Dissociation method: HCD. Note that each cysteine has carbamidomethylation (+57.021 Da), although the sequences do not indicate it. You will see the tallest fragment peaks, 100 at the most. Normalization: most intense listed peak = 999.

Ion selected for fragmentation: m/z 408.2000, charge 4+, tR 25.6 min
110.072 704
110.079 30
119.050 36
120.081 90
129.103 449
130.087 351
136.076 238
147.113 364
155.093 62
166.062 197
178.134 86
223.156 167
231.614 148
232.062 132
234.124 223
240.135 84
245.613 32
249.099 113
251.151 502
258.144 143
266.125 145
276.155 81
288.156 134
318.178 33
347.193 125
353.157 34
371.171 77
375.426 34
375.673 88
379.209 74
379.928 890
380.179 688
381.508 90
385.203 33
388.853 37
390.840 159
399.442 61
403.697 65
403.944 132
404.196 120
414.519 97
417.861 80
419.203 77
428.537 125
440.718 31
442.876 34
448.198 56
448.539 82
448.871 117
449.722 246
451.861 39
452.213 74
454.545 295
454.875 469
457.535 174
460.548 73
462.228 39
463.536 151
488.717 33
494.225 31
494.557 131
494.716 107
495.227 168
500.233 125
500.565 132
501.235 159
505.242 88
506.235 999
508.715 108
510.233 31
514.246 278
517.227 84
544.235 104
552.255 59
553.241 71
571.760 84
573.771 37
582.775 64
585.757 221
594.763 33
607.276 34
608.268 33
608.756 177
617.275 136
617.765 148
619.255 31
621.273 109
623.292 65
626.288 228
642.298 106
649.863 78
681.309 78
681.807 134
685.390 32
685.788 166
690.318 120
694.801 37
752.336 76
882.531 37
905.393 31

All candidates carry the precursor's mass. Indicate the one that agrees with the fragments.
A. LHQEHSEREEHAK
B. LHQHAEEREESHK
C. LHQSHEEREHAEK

Answer C: LHQSHEEREHAEK. The number of matched b and y ions is 12 for A, 9 for B and 20 for C.

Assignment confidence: very strong
Fragment matches: 110.072 immonium H; 129.103 y1-18; 130.087 y1-17; 147.113 y1; 223.156 a2; 251.151 b2; 258.144 y2-18; 266.125 internal-HQ; 276.155 y2; 347.193 y3; 353.157 internal-HQS; 379.209 b3; 379.928 y12(4+); 380.179 y12(4+) M+1; 385.203 y6(2+); 388.853 y9(3+); 403.697 precursor-18(4+); 403.944 precursor-17(4+); 404.196 precursor-17(4+) M+1; 417.861 y10(3+); 428.537 b10(3+); 440.718 y7-18(2+); 449.722 y7(2+); 452.213 b11(3+); 460.548 y11(3+); 495.227 b12(3+); 505.242 y8-18(2+); 506.235 y12(3+); 514.246 y8(2+); 544.235 internal-EERE; 552.255 internal-HEER; 573.771 b9(2+); 582.775 y9(2+); 626.288 y10(2+); 642.298 b10(2+); 681.309 y11-18(2+); 681.807 y11-17(2+); 690.318 y11(2+)